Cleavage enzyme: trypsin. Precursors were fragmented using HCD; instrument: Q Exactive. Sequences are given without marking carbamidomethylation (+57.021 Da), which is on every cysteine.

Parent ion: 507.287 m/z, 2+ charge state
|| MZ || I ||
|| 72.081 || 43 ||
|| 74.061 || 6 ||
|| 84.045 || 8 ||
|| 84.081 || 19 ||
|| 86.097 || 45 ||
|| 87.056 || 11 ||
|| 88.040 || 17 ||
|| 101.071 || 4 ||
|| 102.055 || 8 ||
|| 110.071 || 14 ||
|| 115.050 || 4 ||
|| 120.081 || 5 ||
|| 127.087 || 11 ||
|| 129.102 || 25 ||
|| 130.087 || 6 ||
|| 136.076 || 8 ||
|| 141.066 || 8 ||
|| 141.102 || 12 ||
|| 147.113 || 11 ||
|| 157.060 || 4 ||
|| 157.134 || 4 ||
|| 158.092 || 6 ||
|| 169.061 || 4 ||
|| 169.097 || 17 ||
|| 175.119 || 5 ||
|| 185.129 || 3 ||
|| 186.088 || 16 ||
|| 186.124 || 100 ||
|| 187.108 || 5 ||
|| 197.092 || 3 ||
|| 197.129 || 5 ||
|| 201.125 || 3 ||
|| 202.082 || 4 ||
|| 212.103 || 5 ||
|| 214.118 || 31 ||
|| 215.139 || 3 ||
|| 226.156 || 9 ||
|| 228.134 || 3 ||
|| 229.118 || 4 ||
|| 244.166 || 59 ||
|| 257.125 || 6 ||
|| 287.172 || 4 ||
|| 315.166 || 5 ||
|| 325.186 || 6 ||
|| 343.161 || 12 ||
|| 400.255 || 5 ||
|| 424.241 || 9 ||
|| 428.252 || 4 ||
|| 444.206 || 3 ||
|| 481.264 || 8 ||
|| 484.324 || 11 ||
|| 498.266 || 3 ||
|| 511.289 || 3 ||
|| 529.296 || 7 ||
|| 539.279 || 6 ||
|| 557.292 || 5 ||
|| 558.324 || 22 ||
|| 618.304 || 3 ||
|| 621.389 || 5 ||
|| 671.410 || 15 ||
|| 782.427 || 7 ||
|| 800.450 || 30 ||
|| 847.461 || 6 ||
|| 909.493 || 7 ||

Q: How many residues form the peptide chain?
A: 10 residues.

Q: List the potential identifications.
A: NVEIGTGVPK
Estimated probability: 0.99

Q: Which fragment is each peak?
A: immonium V = 72.08, immonium T = 74.06, immonium E-H2O = 84.05, immonium K-NH3 = 84.08, immonium L/I = 86.10, a1 = 87.06, immonium E = 102.06, y1-H2O = 129.10, y1-NH3 = 130.09, y1 = 147.11, a2 = 186.12, b2-NH3 = 197.09, int(VP) = 197.13, int(VE-CO) = 201.13, b2 = 214.12, y2-H2O = 226.16, int(VE) = 229.12, y2 = 244.17, a3 = 315.17, b3 = 343.16, y4 = 400.26, y6 = 558.32, y7 = 671.41, y8 = 800.45

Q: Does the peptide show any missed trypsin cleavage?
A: There are none.

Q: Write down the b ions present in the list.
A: b2 and b3.

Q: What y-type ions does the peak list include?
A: y1, y2, y4, y6, y7 and y8.